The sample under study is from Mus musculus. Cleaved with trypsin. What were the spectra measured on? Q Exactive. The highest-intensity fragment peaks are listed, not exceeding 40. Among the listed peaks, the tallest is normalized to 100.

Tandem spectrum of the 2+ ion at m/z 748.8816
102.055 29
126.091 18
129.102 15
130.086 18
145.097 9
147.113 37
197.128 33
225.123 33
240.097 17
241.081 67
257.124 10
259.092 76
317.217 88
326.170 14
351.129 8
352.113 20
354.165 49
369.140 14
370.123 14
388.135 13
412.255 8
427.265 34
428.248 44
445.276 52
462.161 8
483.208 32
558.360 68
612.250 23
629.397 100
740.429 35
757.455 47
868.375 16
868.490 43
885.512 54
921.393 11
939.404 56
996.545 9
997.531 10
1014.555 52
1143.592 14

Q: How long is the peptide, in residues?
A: 12 residues long.

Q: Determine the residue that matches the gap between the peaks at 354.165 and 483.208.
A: The separation is 129.043, consistent with glutamate (E) at residue mass 129.043.

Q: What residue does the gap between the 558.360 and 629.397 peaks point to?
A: Gap of 71.037 observed, consistent with residue mass 71.037 for alanine (A).

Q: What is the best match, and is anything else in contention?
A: (-17.03)-QLEEEQQALQK(+42.01)K, probability 99%

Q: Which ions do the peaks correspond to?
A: imm E = 102.055; imm K(ac)-NH3 = 126.091; y1-H2O = 129.102; y1-NH3 = 130.086; y1 = 147.113; a2 = 197.128; b2 = 225.123; EE-H2O internal = 241.081; QQ internal = 257.124; EE internal = 259.092; y2 = 317.217; a3 = 326.170; b3 = 354.165; EEE-H2O internal = 370.123; EEE internal = 388.135; LQK(+42.01) internal = 412.255; y3-H2O = 427.265; y3-NH3 = 428.248; y3 = 445.276; b4 = 483.208; y4 = 558.360; b5 = 612.250; y5 = 629.397; y6-NH3 = 740.429; y6 = 757.455; b7 = 868.375; y7-NH3 = 868.490; y7 = 885.512; b8-H2O = 921.393; b8 = 939.404; y8-H2O = 996.545; y8-NH3 = 997.531; y8 = 1014.555; y9 = 1143.592

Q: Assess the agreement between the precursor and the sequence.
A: The deviation from the calculated m/z of 748.8832 is -2.1 ppm.

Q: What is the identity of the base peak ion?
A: m/z 629.397 is assigned as y5, that is, the last 5 residues (ALQKK), charge 1+.

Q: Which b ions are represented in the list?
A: b2, b3, b4, b5, b7 and b8.